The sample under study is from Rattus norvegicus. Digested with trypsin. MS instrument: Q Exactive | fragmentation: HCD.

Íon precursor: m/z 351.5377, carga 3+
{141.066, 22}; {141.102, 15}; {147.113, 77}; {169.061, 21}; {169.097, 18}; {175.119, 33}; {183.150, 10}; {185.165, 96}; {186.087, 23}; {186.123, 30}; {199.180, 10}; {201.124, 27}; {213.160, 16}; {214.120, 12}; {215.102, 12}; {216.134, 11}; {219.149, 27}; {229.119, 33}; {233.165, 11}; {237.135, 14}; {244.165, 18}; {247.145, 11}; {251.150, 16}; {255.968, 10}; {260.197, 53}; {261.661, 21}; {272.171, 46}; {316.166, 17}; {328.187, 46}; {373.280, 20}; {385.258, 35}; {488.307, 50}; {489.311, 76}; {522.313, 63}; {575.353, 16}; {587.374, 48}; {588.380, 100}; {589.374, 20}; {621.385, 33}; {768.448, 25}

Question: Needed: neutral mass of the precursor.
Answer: 1051.591 Da, calculated as (m/z − 1.00728) × 3.

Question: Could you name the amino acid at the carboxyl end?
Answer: Arginine, symbol R.

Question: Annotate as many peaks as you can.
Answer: b2-NH3 169.061, y1 175.119, b2 186.087, y4++ 261.661, y2 272.171, y3 385.258, y4 522.313, y5 621.385, y6 768.448

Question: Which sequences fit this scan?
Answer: ANVFVHLPR
ID confidence: 99%

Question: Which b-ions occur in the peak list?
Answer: b2.